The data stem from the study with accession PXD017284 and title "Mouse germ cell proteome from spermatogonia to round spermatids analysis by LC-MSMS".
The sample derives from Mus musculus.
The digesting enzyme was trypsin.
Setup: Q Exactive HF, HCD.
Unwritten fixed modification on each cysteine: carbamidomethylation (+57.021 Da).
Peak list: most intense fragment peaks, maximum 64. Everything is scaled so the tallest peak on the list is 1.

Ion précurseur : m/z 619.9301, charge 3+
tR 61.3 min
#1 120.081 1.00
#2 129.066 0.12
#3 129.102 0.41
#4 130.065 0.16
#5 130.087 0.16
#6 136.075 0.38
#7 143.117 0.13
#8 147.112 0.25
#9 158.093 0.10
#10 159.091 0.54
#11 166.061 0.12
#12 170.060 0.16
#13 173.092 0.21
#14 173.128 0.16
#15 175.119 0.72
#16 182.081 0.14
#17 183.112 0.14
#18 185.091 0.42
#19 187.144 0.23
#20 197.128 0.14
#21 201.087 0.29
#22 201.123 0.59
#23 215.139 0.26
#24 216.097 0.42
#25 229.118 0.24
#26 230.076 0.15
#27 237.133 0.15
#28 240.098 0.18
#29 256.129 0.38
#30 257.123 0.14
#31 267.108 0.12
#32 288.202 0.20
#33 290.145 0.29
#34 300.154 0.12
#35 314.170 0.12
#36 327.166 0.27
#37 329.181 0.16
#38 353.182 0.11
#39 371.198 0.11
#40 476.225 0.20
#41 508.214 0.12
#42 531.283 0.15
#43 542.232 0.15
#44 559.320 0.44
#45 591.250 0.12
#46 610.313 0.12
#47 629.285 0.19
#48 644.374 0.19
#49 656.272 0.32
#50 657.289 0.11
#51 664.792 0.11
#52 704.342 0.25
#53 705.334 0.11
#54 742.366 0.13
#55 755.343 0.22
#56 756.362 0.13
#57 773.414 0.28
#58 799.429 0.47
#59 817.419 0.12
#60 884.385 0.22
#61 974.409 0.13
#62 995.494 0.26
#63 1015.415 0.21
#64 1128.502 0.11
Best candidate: GGDNWAELMEVNHDDR
How sure: confident, 99%
Modified residues: none
Mass error: -3.4 ppm
Backbone bonds with an ion: 11 of 15
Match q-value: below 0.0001
Protein's organism: Mus musculus
Measured neutral mass: 1856.768 Da
Order not fixed by the main ion series: G1-D3, N4-W5, H13-D14
Matched peaks: y(1) at 175.12; Imm-W at 159.09; y(5) at 656.27; y(2) at 290.15; y(7) at 884.39; y(6) at 755.34; y(8) at 1015.42; y(10)(2+) at 629.29; b(3) at 230.08; y(4) at 542.23; b(9) at 974.41; int. AEL at 314.17; y(8)(2+) at 508.21; y(11)(2+) at 664.79; y(9) at 1128.50; y(1)-NH3 at 158.09